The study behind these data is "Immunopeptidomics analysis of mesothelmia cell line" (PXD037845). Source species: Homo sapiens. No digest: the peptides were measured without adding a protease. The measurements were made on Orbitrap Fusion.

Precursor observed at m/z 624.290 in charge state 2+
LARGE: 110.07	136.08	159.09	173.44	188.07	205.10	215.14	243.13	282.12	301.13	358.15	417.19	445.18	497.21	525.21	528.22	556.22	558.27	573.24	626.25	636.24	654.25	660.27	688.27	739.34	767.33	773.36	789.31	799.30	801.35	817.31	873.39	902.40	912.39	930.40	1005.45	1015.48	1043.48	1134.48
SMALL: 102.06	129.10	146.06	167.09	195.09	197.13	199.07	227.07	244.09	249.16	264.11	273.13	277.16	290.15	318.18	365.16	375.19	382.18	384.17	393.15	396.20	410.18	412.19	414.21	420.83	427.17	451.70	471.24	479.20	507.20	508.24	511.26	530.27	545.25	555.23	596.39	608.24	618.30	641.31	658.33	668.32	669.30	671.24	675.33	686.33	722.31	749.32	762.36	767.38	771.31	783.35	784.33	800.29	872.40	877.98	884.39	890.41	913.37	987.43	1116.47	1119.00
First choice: IEDQSGHYIW
Confidence: very high
Modified residues: none
Theoretical neutral mass: 1246.5619 Da
Share of listed intensity explained: 45%
Bond coverage: 8 of 9
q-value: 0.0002
Taxon: Homo sapiens
Peak identities:
ion	m/z
E immonium	102.06
H immonium	110.07
Y immonium	136.08
W immonium	159.09
y1	205.10
a2	215.14
b2	243.13
internal-SGH-H2O	264.11
internal-SGH	282.12
y2	318.18
internal-GHY	358.15
b7²⁺	384.17
internal-QSGH	410.18
internal-HYI	414.21
internal-SGHY	445.18
internal-GHYI	471.24
y4	618.30
y5	675.33
a7	739.34
b7-H2O	749.32
y6	762.36
b7	767.33
y7-H2O	872.40
y7-NH3	873.39
a8	902.40
b8-H2O	912.39
b8-NH3	913.37
b8	930.40
y8-H2O	987.43
y8	1005.45
a9	1015.48
b9	1043.48
y9-H2O	1116.47
y9	1134.48